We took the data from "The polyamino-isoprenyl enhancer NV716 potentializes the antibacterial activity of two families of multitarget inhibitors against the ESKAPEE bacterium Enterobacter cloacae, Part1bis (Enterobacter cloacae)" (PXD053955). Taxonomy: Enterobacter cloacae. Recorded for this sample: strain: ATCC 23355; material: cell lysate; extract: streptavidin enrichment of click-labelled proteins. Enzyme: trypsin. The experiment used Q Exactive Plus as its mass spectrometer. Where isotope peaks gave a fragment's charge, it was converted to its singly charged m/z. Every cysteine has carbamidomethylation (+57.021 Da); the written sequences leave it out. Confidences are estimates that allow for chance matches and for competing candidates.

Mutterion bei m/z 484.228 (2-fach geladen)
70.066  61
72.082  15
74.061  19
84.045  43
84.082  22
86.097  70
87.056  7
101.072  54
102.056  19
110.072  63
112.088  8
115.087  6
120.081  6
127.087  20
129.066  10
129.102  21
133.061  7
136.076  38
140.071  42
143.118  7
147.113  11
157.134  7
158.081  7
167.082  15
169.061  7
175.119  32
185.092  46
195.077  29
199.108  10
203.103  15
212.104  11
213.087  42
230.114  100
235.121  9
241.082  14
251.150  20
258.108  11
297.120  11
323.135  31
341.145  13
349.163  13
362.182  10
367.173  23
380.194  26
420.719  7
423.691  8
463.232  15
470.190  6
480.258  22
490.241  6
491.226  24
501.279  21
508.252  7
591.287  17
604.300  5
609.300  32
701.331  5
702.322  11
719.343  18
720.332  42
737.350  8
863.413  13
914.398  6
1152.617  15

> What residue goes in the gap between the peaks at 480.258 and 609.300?
They sit 129.042 apart, and that matches glutamate (E) (residue mass 129.043).

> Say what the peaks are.
133.061 [y1 +N] | 230.114 [y2 +P] | 367.173 [y3 +H] | 480.258 [y4 +L] | 609.300 [y5 +E] | 212.104 [y2-H2O] | 349.163 [y3-H2O] | 463.232 [y4-NH3] | 591.287 [y5-H2O] | 719.343 [y6-H2O] | 213.087 [b2-H2O] | 341.145 [b3-H2O] | 470.190 [b4-H2O] | 720.332 [b6-H2O] | 102.056 [a1] | 203.103 [a2] | 235.121 [internal-HP] | 251.150 [internal-LH] | 258.108 [internal-QE] | 362.182 [internal-ELH-H2O] | 380.194 [internal-ELH] | 508.252 [internal-QELH] | 70.066 [immonium P] | 74.061 [immonium T] | 84.045 [immonium E-H2O] | 86.097 [immonium L/I] | 87.056 [immonium N] | 101.072 [immonium Q] | 110.072 [immonium H]

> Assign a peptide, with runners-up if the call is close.
ETQELHPN - confident, 99%

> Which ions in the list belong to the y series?
y1, y2, y3, y4 and y5.

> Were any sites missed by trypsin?
None.